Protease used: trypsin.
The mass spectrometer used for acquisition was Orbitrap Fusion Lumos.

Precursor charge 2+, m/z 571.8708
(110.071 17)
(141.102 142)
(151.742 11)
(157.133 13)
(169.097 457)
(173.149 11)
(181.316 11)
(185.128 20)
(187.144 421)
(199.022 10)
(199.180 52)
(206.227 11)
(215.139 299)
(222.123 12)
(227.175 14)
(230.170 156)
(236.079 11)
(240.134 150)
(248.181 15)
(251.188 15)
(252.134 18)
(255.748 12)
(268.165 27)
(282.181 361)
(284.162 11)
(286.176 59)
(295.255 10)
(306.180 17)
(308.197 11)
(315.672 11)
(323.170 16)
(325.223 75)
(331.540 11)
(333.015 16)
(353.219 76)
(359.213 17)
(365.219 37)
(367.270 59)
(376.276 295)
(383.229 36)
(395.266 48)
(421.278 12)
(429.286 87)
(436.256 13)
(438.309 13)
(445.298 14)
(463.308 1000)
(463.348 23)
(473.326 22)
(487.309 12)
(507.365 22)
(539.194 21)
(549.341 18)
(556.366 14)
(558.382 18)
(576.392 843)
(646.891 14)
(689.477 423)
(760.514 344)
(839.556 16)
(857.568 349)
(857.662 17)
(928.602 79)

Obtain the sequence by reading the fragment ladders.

The neutral mass is 1141.727 Da for the 2+ precursor at m/z 571.8708.

y series (read from the C-terminus; start 19.018, water plus a proton):
y1 376.276: +357.258 = K(+229.16)
y2 463.308: +87.032 = S
y3 576.392: +113.084 = L/I
y4 689.477: +113.085 = L/I
y5 760.514: +71.037 = A
y6 857.568: +97.054 = P
y7 928.602: +71.034 = A
Intact peptide (MH+) less the final y ion: 214.13 = tentatively L/I + T, order unknown

The b ladder begins at 1.007 (a proton) and is read from the N-terminus:
b2 215.139: +214.132 = tentatively L/I + T, order unknown
b3 286.176: +71.037 = A
b4 383.229: +97.053 = P

Putting the steps together: <214.132>APALLSK(+229.16). This is not a full sequence. L = Leu or Ile.

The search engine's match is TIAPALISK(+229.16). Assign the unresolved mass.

TI weighs 214.132, for the gap of 214.132.
Its calculated mass is 1141.727 Da, and the precursor gives 1141.727.

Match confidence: high
Annotation: 463.308 [y2], 576.392 [y3], 169.097 [AP internal], 689.477 [y4], 187.144 [a2], 282.181 [IAP internal], 857.568 [y6], 760.514 [y5], 215.139 [b2], 376.276 [y1], 230.170 [intact tag], 240.134 [APA internal], 141.102 [AP-CO internal], 429.286 [y6^2], 928.602 [y7], 353.219 [IAPA internal], 286.176 [b3], 199.180 [LI-CO internal], 395.266 [PALI internal], 365.219 [b4-H2O], 383.229 [b4], 268.165 [b3-H2O], 185.128 [IA internal], 558.382 [y3-H2O], 549.341 [b6-H2O], 839.556 [y6-H2O], 227.175 [LI internal], 445.298 [y2-H2O], 157.133 [IA-CO internal], 436.256 [b5-H2O]